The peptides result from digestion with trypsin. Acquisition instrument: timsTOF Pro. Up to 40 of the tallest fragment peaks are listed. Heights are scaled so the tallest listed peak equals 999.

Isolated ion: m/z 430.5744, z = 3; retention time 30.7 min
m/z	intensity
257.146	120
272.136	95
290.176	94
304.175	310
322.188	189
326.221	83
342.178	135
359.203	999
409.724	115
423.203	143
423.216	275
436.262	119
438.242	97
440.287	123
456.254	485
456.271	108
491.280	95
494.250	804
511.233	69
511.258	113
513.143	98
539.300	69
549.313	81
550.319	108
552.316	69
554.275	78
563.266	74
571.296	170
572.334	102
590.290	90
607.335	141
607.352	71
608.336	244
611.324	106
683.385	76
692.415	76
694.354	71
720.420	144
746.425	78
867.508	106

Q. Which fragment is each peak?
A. [(359.203, "y3 +PSR"), (456.254, "y4 +P"), (683.385, "y6 +LN"), (867.508, "y8 +AI"), (552.316, "y10(2+) +VH"), (423.216, "b3 +WVH"), (494.250, "b4 +A"), (607.335, "b5 +I"), (304.175, "b5(2+)"), (720.420, "b6 +L"), (342.178, "y3-NH3"), (438.242, "y4-H2O"), (322.188, "int HAI")]

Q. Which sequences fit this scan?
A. {"WVHAILNPPSR": "almost certain"}